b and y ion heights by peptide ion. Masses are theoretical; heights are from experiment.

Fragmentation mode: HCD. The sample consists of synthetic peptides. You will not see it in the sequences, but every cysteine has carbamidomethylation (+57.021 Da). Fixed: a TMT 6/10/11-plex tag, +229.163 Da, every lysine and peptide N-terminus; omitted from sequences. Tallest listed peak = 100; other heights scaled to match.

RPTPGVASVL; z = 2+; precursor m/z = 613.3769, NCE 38
132.102 (I=6) (y1)
231.170 (I=11) (y2)
369.727 (I=8) (b5²⁺)
386.271 (I=9) (b1)
419.261 (I=20) (b6²⁺)
454.779 (I=48) (b7²⁺)
498.295 (I=100) (b8²⁺)
547.830 (I=20) (b9²⁺)
584.372 (I=2) (b3)
642.382 (I=2) (y7)
738.446 (I=3) (b5)
837.514 (I=6) (b6)
908.552 (I=6) (b7)
995.584 (I=16) (b8)
1094.652 (I=2) (b9)

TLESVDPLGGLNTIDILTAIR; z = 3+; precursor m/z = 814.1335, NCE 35
175.119 (I=21) (y1)
359.240 (I=5) (y3)
444.302 (I=5) (b2)
460.288 (I=12) (y4)
660.377 (I=28) (b4)
686.456 (I=17) (y6)
759.445 (I=16) (b5)
801.483 (I=45) (y7)
874.472 (I=100) (b6)
914.567 (I=19) (y8)
971.525 (I=5) (b7)
1015.615 (I=16) (y9)
1084.609 (I=9) (b8)
1129.658 (I=29) (y10)
1141.630 (I=7) (b9)
1198.652 (I=17) (b10)
1311.736 (I=7) (b11)
1356.785 (I=16) (y13)

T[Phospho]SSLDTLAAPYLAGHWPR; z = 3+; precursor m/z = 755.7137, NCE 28
175.119 (I=3) (y1)
272.172 (I=13) (y2)
298.159 (I=3) (y4²⁺)
362.188 (I=5) (y6²⁺)
411.184 (I=6) (b1)
418.730 (I=7) (y7²⁺)
458.251 (I=7) (y3)
500.262 (I=6) (y8²⁺)
548.788 (I=98) (y9²⁺)
584.307 (I=29) (y10²⁺)
595.310 (I=7) (y4)
619.825 (I=9) (y11²⁺)
652.331 (I=24) (y5)
698.332 (I=5) (b4)
723.369 (I=43) (y6)
813.359 (I=13) (b5)
836.453 (I=13) (y7)
904.445 (I=4) (b15²⁺)
914.407 (I=31) (b6)
927.979 (I=4) (y17²⁺)
997.485 (I=5) (b16²⁺)
999.516 (I=9) (y8)
1027.491 (I=6) (b7)
1096.569 (I=100) (y9)
1098.528 (I=28) (b8)
1167.606 (I=14) (y10)
1169.565 (I=30) (b9)
1238.643 (I=14) (y11)